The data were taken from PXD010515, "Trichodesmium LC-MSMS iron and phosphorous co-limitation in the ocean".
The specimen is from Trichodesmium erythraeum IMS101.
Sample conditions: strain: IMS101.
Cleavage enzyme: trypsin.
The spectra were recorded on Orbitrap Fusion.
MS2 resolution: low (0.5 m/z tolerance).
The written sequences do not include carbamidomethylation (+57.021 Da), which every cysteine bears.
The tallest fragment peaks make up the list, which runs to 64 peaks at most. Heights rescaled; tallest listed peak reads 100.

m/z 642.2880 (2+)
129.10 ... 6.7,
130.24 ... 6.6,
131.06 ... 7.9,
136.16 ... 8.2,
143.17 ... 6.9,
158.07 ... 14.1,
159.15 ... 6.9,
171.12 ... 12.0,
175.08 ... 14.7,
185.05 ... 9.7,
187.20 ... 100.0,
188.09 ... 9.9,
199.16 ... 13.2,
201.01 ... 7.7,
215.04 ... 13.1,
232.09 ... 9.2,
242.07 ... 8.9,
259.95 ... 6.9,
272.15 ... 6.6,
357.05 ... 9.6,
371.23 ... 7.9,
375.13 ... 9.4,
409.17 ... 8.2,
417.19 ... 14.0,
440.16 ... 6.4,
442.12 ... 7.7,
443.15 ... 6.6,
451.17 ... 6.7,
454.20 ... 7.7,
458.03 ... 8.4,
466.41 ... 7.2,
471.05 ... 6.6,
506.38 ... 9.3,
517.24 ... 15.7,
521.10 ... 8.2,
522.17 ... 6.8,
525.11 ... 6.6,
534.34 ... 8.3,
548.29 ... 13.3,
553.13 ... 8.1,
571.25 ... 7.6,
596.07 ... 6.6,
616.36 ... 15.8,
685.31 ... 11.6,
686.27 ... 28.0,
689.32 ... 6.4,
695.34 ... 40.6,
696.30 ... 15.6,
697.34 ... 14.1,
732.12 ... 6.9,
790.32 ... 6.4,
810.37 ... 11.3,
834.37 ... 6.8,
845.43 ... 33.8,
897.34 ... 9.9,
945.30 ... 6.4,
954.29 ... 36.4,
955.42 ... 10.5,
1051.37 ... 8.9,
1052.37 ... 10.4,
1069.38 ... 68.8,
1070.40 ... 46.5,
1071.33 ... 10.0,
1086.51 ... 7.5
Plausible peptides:
- TIDGSDFMQNR, very strong
Mods: none
Theoretical neutral mass: 1282.5612 Da
Precursor mass error: +0.2 ppm
Intensity explained: 51%
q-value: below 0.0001
Residues whose order the peaks leave open: T1-I2, Q9-N10
Peak identities: y1 at 175.08; y3 at 417.19; y4 at 548.29; y5 at 695.34; y6 at 810.37; y7 at 897.34; y8 at 954.29; y9 at 1069.38; b2 at 215.04; y1-NH3 at 158.07; y2-NH3 at 272.15; y7-H2O++ at 440.16; y9-H2O at 1051.37; y9-NH3 at 1052.37; b6-H2O at 571.25; a2 at 187.20; y5 M+1 at 696.30; y8 M+1 at 955.42; y9 M+1 at 1070.40